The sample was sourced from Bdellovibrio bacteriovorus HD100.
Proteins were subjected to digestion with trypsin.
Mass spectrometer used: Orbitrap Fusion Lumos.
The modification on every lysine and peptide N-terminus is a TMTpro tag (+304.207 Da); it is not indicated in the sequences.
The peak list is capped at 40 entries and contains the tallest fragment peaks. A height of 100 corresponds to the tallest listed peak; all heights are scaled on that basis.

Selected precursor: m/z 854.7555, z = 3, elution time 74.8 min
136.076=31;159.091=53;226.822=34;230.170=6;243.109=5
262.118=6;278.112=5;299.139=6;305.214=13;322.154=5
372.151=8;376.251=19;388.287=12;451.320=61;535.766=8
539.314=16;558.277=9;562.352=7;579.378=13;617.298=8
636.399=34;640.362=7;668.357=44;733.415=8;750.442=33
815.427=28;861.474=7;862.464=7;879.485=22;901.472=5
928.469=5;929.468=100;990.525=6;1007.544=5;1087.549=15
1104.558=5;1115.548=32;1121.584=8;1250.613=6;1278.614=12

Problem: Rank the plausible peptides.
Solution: AYEFNWYYNQENGQK (prob. 99%)

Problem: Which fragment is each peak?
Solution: {"451.32": "y1", "579.38": "y2", "636.40": "y3", "750.44": "y4", "879.49": "y5", "1007.54": "y6", "1121.58": "y7", "376.25": "b1", "539.31": "b2", "668.36": "b3", "815.43": "b4", "929.47": "b5", "1115.55": "b6", "1278.61": "b7", "562.35": "y2-NH3", "733.42": "y4-NH3", "861.47": "y5-H2O", "862.46": "y5-NH3", "990.53": "y6-NH3", "1104.56": "y7-NH3", "640.36": "a3", "901.47": "a5", "1087.55": "a6", "1250.61": "a7", "243.11": "internal NQ", "262.12": "internal FN", "278.11": "internal YN", "372.15": "internal NQE", "136.08": "immonium Y", "159.09": "immonium W", "305.21": "tag ion"}

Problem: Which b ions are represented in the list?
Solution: b1, b2, b3, b4, b5, b6 and b7.

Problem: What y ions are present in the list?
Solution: y1, y2, y3, y4, y5, y6 and y7.

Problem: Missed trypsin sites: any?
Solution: Missed sites: 0.